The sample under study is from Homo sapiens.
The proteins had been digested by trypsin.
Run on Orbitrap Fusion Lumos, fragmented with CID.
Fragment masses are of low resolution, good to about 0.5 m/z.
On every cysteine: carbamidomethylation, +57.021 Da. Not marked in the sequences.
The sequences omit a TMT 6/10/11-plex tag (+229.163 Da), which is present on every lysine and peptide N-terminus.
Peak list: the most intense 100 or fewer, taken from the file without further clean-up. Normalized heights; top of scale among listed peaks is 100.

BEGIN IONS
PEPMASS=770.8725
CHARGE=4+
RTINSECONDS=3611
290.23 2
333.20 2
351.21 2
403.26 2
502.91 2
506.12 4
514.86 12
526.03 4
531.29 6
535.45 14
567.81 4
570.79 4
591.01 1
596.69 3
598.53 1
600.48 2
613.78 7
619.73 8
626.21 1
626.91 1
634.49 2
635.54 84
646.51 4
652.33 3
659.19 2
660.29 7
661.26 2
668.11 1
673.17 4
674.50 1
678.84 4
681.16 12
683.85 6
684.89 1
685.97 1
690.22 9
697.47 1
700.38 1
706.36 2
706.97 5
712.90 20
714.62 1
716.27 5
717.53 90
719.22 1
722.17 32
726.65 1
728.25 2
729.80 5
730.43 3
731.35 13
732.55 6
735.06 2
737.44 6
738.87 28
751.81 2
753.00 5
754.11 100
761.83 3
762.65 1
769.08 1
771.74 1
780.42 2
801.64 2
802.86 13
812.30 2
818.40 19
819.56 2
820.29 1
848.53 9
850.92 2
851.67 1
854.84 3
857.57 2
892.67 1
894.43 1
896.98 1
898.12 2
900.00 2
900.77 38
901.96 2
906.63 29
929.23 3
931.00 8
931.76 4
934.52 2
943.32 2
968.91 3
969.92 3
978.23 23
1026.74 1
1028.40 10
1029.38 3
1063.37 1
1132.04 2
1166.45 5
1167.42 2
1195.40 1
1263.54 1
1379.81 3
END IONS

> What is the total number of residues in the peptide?
24 residues long.

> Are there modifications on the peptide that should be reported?
Yes, this peptide carries phosphorylation on T11 and phosphorylation on S15.

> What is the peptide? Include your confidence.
{"KAPAGQEEPGT[Phospho]PPSS[Phospho]PLSAEQLDR": "95%"}

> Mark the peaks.
754.11 (b11-H3PO4(2+)); 635.54 (b8(2+)); 906.63 (y16(2+)); 738.87 (y13(2+)); 978.23 (b15-H3PO4(2+)); 712.90 (b10(2+)); 818.40 (y7); 802.86 (b11(2+) or b12-H3PO4(2+)); 731.35 (y6); 514.86 (y9(2+)); 1028.40 (y9); 690.22 (y12(2+)); 660.29 (y5); 531.29 (y4); 683.85 (b9(2+)); 737.44 (b3-H2O); 729.80 (y13-H2O(2+)); 570.79 (b7(2+)); 1029.38 (y9 M+1); 780.42 (y14-H3PO4(2+)); 900.00 (b13(2+)); 819.56 (y7 M+1); 661.26 (y5 M+1)

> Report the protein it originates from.
Uracil-DNA glycosylase (UNG, P13051), residues 50 to 73.

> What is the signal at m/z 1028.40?
Peak at m/z 1028.40, assigned y9: the last 9 residues (PLSAEQLDR), charge 1+.

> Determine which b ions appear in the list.
b7, b8, b9, b10 and b13.